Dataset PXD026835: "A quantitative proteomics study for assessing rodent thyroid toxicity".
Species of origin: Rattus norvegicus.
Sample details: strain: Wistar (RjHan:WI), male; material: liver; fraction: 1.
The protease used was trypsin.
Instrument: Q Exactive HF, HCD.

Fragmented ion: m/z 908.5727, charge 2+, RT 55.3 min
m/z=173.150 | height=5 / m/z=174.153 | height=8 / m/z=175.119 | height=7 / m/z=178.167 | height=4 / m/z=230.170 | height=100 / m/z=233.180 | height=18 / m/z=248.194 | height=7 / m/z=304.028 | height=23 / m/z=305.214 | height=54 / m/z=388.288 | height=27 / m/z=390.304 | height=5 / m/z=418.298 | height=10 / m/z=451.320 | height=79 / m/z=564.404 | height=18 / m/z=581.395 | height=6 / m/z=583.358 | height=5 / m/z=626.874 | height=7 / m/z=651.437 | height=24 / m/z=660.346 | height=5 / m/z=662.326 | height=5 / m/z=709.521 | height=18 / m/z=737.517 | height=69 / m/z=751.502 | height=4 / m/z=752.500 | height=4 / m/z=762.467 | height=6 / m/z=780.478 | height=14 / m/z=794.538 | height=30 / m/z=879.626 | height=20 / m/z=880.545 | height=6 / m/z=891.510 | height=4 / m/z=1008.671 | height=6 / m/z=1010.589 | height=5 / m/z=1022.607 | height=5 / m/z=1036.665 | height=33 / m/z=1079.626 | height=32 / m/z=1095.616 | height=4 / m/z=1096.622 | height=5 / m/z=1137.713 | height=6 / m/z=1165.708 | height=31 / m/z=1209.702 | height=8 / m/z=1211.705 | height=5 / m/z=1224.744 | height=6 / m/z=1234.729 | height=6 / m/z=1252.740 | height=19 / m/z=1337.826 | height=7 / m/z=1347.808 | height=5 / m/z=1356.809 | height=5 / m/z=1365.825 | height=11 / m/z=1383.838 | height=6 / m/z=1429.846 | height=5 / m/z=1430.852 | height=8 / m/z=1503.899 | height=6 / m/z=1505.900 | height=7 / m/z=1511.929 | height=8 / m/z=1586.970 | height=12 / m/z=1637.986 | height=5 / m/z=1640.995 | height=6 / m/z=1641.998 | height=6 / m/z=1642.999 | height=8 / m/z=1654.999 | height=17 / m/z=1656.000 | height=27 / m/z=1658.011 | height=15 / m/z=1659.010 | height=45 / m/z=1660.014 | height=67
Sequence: [TMTpro]-K[TMTpro]GIEESLK[TMTpro], 99%
PTMs: a TMTpro tag on the N-terminus, a TMTpro tag on K1 and a TMTpro tag on K8; Molecular formula: C63[13C]21H145N13[15N]6O23; Explained intensity: 50%; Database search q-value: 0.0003; Species: Rattus norvegicus
Assignments: whole tag 305.214, y(1) 451.320, y(2) 564.404, b(5)++ 583.358, b(6)++ 626.874, y(3) 651.437, a(1) 709.521, b(1) 737.517, y(4)-H2O 762.467, y(4) 780.478, b(2) 794.538, a(3) 879.626, y(5)-H2O 891.510, a(4) 1008.671, y(6) 1022.607, b(4) 1036.665, y(7) 1079.626, a(5) 1137.713, b(5) 1165.708, a(6) 1224.744, b(6)-H2O 1234.729, b(6) 1252.740, a(7) 1337.826, b(7)-H2O 1347.808, b(7) 1365.825